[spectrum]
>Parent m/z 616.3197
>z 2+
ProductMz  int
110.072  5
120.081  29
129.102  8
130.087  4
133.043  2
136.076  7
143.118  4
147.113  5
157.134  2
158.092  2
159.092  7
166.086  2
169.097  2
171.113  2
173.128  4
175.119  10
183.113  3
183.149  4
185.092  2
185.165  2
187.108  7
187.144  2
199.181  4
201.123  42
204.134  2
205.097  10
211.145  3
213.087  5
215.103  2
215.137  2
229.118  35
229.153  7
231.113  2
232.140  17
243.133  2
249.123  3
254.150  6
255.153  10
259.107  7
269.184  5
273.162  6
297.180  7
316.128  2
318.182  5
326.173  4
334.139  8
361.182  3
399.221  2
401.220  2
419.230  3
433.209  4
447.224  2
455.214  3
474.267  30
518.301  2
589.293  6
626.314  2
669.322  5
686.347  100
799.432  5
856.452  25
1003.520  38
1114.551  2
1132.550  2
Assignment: VEFGLPDLEGR
Estimated confidence: 99%
Next best: none
Modifications: none
Elemental formula: C55H86N14O18
Matched intensity: 75%
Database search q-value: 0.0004
Observed mass: 1230.625 Da
Stretches of unproven order: V1-E2
Explained peaks: 120.08 = immonium F; 143.12 = int(GL-CO); 158.09 = y1-NH3; 171.11 = int(GL); 175.12 = y1; 183.15 = int(LP-CO); 185.09 = int(PD-CO); 201.12 = a2; 205.10 = int(FG); 211.15 = int(LP); 213.09 = int(PD); 229.12 = b2; 232.14 = y2; 243.13 = int(LE); 316.13 = int(EFG-H2O); 318.18 = int(FGL); 326.17 = int(LPD); 334.14 = int(EFG); 361.18 = y3; 433.21 = b4; 447.22 = int(EFGL); 455.21 = int(PDLE); 474.27 = y4; 589.29 = y5; 669.32 = y6-NH3; 686.35 = y6; 799.43 = y7; 856.45 = y8; 1003.52 = y9; 1114.55 = y10-H2O

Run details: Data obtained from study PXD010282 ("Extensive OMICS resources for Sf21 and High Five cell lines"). The study's record names Spodoptera frugiperda and Trichoplusia ni. Sample conditions: strain: Sf21; material: cells; extract: tryptic peptides, high pH reversed-phase prefractionated; method: MaxQuant Andromeda peak list, HCD FTMS. Proteolytic enzyme: trypsin. The software merged each recognised isotope cluster into one peak at charge 1.